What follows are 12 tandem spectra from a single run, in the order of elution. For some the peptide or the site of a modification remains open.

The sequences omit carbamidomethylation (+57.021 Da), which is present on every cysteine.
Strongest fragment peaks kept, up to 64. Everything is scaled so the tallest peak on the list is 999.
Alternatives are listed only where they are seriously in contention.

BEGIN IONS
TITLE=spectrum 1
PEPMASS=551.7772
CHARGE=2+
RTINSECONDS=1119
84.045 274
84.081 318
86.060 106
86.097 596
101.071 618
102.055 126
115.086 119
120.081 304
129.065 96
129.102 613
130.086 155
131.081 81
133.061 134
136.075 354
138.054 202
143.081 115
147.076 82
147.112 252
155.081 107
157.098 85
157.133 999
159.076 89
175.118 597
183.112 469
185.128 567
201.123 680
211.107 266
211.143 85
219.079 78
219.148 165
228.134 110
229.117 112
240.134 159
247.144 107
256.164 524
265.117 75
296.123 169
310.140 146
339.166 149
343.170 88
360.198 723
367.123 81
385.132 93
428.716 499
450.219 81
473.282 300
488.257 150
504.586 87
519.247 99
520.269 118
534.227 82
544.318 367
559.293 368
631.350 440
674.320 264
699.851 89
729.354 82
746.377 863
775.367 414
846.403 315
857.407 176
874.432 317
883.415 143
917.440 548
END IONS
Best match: EVQN[+0.9840]SALGQR, probability 0.99
Precursor error: -1.5 ppm
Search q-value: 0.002
Identified fragments:
m/z 175.118: y1+
m/z 360.198: y3+
m/z 473.282: y4+
m/z 544.318: y5+
m/z 631.350: y6+
m/z 746.377: y7+
m/z 874.432: y8+
m/z 229.117: b2+
m/z 343.170: y3-NH3+
m/z 729.354: y7-NH3+
m/z 857.407: y8-NH3+
m/z 428.716: y8-H2O++
m/z 211.107: b2-H2O+
m/z 339.166: b3-H2O+
m/z 102.055: a1+
m/z 201.123: a2+
m/z 84.045: E-H2O immonium
m/z 86.097: L/I immonium
m/z 101.071: Q immonium

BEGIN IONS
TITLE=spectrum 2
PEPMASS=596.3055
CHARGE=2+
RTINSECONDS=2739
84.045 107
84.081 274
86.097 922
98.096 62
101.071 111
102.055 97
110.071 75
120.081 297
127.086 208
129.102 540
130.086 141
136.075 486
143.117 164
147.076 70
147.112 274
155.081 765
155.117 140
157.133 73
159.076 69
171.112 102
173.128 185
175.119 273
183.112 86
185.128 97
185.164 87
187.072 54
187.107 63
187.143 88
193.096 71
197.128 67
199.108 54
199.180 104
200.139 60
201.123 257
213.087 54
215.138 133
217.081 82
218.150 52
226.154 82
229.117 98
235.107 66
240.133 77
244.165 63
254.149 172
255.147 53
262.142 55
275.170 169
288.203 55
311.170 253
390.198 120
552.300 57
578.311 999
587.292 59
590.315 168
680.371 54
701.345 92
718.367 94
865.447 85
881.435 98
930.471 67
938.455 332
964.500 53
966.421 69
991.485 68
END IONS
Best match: [+26.0157]-AGVGYQSIDGAK, probability 0.90
Precursor error: +2.8 ppm
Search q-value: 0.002
Identified fragments:
m/z 147.112: y1+
m/z 218.150: y2+
m/z 275.170: y3+
m/z 390.198: y4+
m/z 590.315: y6+
m/z 718.367: y7+
m/z 881.435: y8+
m/z 938.455: y9+
m/z 155.081: b2+
m/z 254.149: b3+
m/z 311.170: b4+
m/z 129.102: y1-H2O+
m/z 130.086: y1-NH3+
m/z 200.139: y2-H2O+
m/z 201.123: y2-NH3+
m/z 701.345: y7-NH3+
m/z 127.086: a2+
m/z 226.154: a3+
m/z 587.292: prec-H2O++
m/z 229.117: int(ID)
m/z 84.045: Q-NH3 immonium
m/z 84.081: K-NH3 immonium
m/z 86.097: L/I immonium
m/z 101.071: Q immonium
m/z 136.075: Y immonium

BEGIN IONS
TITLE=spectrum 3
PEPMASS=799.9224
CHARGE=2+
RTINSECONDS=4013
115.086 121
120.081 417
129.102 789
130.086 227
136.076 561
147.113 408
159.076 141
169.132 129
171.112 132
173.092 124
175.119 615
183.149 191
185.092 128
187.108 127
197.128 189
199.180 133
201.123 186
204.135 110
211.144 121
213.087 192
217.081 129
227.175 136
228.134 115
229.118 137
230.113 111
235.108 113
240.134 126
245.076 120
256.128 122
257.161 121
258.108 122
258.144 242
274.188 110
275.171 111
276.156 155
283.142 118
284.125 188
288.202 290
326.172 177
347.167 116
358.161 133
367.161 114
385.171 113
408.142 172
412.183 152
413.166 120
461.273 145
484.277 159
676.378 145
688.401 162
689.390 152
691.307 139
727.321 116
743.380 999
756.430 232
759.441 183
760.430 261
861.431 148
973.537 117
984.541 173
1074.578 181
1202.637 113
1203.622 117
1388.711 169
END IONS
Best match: IPN[+0.9840]AQTN[+0.9840]VAGGISVQK, probability 0.98
Precursor error: -0.6 ppm
Identified fragments:
m/z 147.113: y1+
m/z 275.171: y2+
m/z 461.273: y4+
m/z 688.401: y7+
m/z 759.441: y8+
m/z 973.537: y10+
m/z 1074.578: y11+
m/z 1202.637: y12+
m/z 1388.711: y14+
m/z 743.380: y15++
m/z 211.144: b2+
m/z 326.172: b3+
m/z 129.102: y1-H2O+
m/z 130.086: y1-NH3+
m/z 257.161: y2-H2O+
m/z 258.144: y2-NH3+
m/z 183.149: a2+
m/z 228.134: int(VAG)
m/z 284.125: int(PN[+0.9840]A)
m/z 412.183: int(PN[+0.9840]AQ)

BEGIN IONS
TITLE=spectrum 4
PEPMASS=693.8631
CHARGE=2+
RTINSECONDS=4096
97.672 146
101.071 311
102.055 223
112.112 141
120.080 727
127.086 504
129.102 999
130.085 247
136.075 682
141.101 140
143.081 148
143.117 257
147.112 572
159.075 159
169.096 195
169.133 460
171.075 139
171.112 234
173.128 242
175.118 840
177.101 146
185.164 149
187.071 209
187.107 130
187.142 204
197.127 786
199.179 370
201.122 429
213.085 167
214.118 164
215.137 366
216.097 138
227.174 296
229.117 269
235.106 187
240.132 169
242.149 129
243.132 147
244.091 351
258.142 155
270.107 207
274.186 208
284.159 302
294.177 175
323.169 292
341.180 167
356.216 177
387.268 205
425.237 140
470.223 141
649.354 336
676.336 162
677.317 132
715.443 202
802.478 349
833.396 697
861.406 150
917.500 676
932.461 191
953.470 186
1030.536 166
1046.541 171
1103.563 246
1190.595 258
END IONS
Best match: [+26.0157]-LGSGEDSSQIIVR, probability 0.85
Precursor error: -2.5 ppm
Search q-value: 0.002
Identified fragments:
m/z 175.118: y1+
m/z 274.186: y2+
m/z 387.268: y3+
m/z 715.443: y6+
m/z 802.478: y7+
m/z 917.500: y8+
m/z 1046.541: y9+
m/z 1103.563: y10+
m/z 1190.595: y11+
m/z 197.127: b2+
m/z 284.159: b3+
m/z 341.180: b4+
m/z 470.223: b5+
m/z 323.169: b4-H2O+
m/z 112.112: a1+
m/z 169.133: a2+
m/z 101.071: Q immonium
m/z 102.055: E immonium

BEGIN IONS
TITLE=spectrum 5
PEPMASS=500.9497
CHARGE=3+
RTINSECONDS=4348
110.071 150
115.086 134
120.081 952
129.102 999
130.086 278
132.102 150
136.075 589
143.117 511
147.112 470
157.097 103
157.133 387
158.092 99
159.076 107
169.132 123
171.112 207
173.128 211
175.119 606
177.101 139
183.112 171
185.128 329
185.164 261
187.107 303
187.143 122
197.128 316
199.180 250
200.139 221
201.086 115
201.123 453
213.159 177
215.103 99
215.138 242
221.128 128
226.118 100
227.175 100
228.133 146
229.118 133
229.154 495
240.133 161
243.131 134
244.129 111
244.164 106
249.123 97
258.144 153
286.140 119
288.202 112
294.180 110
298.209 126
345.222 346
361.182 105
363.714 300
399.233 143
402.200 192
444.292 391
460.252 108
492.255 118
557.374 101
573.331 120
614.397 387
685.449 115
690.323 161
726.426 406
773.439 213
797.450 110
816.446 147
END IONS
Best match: unknown

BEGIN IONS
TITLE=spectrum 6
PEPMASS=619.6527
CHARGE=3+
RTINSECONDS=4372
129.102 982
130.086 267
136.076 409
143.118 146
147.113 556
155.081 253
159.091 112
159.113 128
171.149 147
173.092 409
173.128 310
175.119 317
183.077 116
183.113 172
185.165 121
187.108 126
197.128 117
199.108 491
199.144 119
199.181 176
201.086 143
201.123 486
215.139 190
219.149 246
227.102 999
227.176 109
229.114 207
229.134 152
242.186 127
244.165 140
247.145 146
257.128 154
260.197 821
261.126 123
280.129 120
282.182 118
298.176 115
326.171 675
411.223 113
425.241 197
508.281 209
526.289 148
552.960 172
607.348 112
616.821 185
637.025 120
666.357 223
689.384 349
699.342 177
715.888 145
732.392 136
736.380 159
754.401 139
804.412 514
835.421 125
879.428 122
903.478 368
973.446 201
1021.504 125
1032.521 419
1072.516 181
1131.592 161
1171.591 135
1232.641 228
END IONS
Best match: VSPELTAHADVYNLGNR as its M+1 isotope, probability 0.45; else LDTNSPSIFQHLDELK, probability 0.10
Identified fragments (top candidate):
m/z 175.119: y1+
m/z 736.380: y6+
m/z 187.108: b2+
m/z 526.289: b5+
m/z 835.421: b8+
m/z 1021.504: b10+
m/z 699.342: b13++
m/z 508.281: b5-H2O+
m/z 159.113: a2+
m/z 136.076: Y immonium

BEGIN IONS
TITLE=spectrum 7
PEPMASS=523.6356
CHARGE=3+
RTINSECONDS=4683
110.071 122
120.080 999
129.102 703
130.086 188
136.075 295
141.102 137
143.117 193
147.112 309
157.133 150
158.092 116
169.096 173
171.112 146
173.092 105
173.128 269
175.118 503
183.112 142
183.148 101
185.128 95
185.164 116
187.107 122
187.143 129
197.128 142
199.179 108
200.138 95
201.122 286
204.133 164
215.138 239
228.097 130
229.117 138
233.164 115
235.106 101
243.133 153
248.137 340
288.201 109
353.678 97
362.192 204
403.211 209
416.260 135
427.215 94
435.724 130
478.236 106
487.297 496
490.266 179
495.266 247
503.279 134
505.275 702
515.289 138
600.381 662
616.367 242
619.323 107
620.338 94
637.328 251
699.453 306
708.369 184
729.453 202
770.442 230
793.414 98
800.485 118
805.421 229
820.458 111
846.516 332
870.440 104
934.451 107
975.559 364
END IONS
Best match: none found

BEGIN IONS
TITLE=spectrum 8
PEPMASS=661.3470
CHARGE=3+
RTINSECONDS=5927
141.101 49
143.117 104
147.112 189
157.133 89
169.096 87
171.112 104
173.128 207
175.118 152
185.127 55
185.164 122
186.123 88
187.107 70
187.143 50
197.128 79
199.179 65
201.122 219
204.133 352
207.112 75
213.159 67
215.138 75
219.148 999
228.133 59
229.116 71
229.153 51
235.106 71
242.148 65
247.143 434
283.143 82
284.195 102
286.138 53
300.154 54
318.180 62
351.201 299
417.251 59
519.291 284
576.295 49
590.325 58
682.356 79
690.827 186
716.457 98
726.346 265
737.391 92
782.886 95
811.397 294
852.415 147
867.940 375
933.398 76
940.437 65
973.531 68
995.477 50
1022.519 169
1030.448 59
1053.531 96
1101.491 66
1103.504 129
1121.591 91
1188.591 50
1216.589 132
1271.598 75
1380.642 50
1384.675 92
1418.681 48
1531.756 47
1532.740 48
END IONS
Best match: FVLGLAGGDRPSEYPAFGK as its M+1 isotope, probability 0.99
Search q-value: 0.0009
Identified fragments:
m/z 147.112: y1+
m/z 204.133: y2+
m/z 351.201: y3+
m/z 519.291: y5+
m/z 682.356: y6+
m/z 811.397: y7+
m/z 995.477: y9+
m/z 576.295: y10++
m/z 1380.642: y13+
m/z 690.827: y13++
m/z 726.346: y14++
m/z 782.886: y15++
m/z 867.940: y17++
m/z 247.143: b2+
m/z 417.251: b4+
m/z 186.123: y2-H2O+
m/z 187.107: y2-NH3+
m/z 219.148: a2+
m/z 141.101: int(PA-CO)
m/z 143.117: int(LG-CO)
m/z 157.133: int(LA-CO)
m/z 169.096: int(PA)
m/z 171.112: int(LG)
m/z 185.127: int(LA)
m/z 185.164: int(VL-CO)
m/z 213.159: int(VL)
m/z 242.148: int(GLA)
m/z 284.195: int(LGL)

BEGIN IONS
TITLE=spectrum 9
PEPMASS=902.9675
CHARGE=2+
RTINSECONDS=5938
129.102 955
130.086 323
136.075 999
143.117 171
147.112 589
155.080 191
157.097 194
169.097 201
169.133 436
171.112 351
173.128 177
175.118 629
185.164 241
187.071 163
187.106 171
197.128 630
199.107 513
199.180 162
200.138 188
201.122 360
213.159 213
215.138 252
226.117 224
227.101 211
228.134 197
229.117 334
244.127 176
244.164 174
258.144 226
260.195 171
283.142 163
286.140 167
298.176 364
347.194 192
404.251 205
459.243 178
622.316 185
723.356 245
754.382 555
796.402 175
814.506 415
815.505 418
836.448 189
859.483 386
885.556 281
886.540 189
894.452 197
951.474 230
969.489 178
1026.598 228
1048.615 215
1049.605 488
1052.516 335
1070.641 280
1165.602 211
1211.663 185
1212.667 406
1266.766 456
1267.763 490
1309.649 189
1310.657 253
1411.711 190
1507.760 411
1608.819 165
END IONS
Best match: VGESGYYYAPTVISGLK as its M+1 isotope, probability 0.99
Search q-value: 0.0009
Identified fragments:
m/z 147.112: y1+
m/z 260.195: y2+
m/z 404.251: y4+
m/z 814.506: y8+
m/z 885.556: y9+
m/z 1048.615: y10+
m/z 1211.663: y11+
m/z 157.097: b2+
m/z 286.140: b3+
m/z 130.086: y1-NH3+
m/z 129.102: a2+
m/z 258.144: a3+
m/z 298.176: int(PTV)
m/z 136.075: Y immonium
m/z 815.505: y8+ isotope
m/z 1212.667: y11+ isotope

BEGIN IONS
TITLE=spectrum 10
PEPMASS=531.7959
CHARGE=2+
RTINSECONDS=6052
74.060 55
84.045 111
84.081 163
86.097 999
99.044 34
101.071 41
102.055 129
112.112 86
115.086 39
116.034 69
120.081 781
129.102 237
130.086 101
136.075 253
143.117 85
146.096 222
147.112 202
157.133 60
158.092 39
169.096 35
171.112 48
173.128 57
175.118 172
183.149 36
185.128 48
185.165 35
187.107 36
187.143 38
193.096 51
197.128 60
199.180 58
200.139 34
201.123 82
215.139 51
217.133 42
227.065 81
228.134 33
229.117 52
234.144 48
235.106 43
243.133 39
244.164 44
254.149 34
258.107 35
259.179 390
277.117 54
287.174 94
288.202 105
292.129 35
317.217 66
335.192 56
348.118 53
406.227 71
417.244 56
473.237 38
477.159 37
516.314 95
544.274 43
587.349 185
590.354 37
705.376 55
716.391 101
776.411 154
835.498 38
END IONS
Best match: [+26.0157]-LFADAIATSK, probability 0.90
Precursor error: +1.4 ppm
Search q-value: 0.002
Identified fragments:
m/z 147.112: y1+
m/z 234.144: y2+
m/z 335.192: y3+
m/z 406.227: y4+
m/z 590.354: y6+
m/z 705.376: y7+
m/z 776.411: y8+
m/z 287.174: b2+
m/z 473.237: b4+
m/z 544.274: b5+
m/z 129.102: y1-H2O+
m/z 130.086: y1-NH3+
m/z 112.112: a1+
m/z 259.179: a2+
m/z 157.133: int(AI-CO)
m/z 185.128: int(AI)
m/z 258.107: int(ADA)
m/z 74.060: T immonium
m/z 84.081: K-NH3 immonium
m/z 86.097: L/I immonium
m/z 120.081: F immonium

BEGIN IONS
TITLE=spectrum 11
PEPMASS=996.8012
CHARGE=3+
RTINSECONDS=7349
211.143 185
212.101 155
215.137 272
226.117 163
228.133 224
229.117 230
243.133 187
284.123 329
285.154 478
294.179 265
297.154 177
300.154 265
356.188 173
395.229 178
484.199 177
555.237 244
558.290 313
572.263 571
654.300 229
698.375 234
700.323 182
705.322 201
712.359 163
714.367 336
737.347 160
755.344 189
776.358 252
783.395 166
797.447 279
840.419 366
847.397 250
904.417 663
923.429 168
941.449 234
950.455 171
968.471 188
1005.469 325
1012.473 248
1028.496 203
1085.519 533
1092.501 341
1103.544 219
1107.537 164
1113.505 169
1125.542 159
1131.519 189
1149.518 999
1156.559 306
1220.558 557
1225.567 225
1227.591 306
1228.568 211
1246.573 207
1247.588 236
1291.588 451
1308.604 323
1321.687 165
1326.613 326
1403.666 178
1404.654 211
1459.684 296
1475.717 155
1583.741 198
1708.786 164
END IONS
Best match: GNLADTPAQN[+0.9840]LETWAIAAGSTGAAM[+15.9949]YTFK as its M+1 isotope, probability 0.65; else GNLADTPAQ[+0.9840]NLETWAIAAGSTGAAM[+15.9949]YTFK as its M+1 isotope, probability 0.20
Identified fragments (top candidate):
m/z 294.179: y2+
m/z 395.229: y3+
m/z 558.290: y4+
m/z 705.322: y5+
m/z 776.358: y6+
m/z 847.397: y7+
m/z 904.417: y8+
m/z 1005.469: y9+
m/z 1092.501: y10+
m/z 1149.518: y11+
m/z 1220.558: y12+
m/z 1291.588: y13+
m/z 1404.654: y14+
m/z 1475.717: y15+
m/z 285.154: b3+
m/z 356.188: b4+
m/z 572.263: b6+
m/z 1225.567: b12+
m/z 1326.613: b13+
m/z 1583.741: b15+
m/z 712.359: y6-CH4SO+
m/z 783.395: y7-CH4SO+
m/z 840.419: y8-CH4SO+
m/z 1028.496: y10-CH4SO+
m/z 1085.519: y11-CH4SO+
m/z 1131.519: y11-H2O+
m/z 1156.559: y12-CH4SO+
m/z 1227.591: y13-CH4SO+
m/z 555.237: b6-NH3+
m/z 1308.604: b13-H2O+
m/z 215.137: int(LE-CO)
m/z 228.133: int(NL)
m/z 229.117: int(N[+0.9840]L)
m/z 243.133: int(LE)
m/z 297.154: int(PAQ)
m/z 300.154: int(LAD)

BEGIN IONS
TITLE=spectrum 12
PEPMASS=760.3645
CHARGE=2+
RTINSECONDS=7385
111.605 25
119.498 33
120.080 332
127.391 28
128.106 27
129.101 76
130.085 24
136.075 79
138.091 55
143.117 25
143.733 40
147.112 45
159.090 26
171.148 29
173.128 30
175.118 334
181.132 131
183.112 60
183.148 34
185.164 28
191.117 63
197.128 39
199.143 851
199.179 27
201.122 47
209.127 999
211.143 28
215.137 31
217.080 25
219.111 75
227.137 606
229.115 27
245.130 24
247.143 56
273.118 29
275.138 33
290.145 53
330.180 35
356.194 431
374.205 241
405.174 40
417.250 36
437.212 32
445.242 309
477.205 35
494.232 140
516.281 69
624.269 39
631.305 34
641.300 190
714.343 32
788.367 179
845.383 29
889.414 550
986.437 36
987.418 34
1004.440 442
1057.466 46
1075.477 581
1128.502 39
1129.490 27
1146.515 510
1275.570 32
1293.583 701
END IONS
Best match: [+26.0157]-VTFAADTFFGFDR, probability 0.85
Precursor error: +0.1 ppm
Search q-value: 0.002
Identified fragments:
m/z 175.118: y1+
m/z 290.145: y2+
m/z 437.212: y3+
m/z 494.232: y4+
m/z 641.300: y5+
m/z 788.367: y6+
m/z 889.414: y7+
m/z 1004.440: y8+
m/z 1075.477: y9+
m/z 1146.515: y10+
m/z 1293.583: y11+
m/z 227.137: b2+
m/z 374.205: b3+
m/z 445.242: b4+
m/z 516.281: b5+
m/z 631.305: b6+
m/z 273.118: y2-NH3+
m/z 477.205: y4-NH3+
m/z 624.269: y5-NH3+
m/z 986.437: y8-H2O+
m/z 987.418: y8-NH3+
m/z 1057.466: y9-H2O+
m/z 1128.502: y10-H2O+
m/z 1129.490: y10-NH3+
m/z 1275.570: y11-H2O+
m/z 209.127: b2-H2O+
m/z 356.194: b3-H2O+
m/z 714.343: b7-H2O+
m/z 199.143: a2+
m/z 417.250: a4+
m/z 191.117: int(FA-CO)
m/z 217.080: int(DT)
m/z 219.111: int(FA)
m/z 405.174: int(FAAD)
m/z 120.080: F immonium

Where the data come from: Enzyme used for proteolysis: trypsin. MS/MS on Q Exactive Plus, fragmentation by HCD.